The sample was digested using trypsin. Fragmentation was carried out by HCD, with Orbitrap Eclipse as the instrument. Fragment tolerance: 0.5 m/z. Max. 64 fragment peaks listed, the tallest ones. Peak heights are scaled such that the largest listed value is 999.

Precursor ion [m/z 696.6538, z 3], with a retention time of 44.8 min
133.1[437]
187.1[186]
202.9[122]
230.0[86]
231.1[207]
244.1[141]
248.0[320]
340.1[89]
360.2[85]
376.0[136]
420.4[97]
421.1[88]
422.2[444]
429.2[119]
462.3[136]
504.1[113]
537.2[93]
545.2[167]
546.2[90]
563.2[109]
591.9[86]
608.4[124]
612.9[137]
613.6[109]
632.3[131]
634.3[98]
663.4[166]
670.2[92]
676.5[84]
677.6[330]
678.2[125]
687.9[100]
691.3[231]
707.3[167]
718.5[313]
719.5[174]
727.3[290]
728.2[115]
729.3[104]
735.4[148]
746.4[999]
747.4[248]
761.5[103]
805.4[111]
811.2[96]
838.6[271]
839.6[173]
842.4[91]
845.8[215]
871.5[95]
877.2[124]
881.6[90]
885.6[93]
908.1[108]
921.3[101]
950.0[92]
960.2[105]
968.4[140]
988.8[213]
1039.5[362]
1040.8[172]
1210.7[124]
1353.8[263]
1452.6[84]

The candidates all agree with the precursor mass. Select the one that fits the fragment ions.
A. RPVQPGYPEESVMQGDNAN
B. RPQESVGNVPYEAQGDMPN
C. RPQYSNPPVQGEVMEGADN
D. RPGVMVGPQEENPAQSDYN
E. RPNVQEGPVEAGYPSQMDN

It is C, RPQYSNPPVQGEVMEGADN. Matched ions (b and y): 4 for A, 2 for B, 16 for C, 3 for D and 6 for E.

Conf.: 0.99
Fragment assignments: y1+ at 133.1; y2-H2O+ at 230.0; y2-NH3+ at 231.1; y2+ at 248.0; y4+ at 376.0; b7++ at 422.2; b4+ at 545.2; b11++ at 612.9; b5+ at 632.3; b12++ at 677.6; b13++ at 727.3; y7+ at 735.4; b6+ at 746.4; b6+ isotope at 747.4; b16++ at 885.6; y9+ or b17++ at 921.3; b9+ at 1039.5; b12+ at 1353.8; b13+ at 1452.6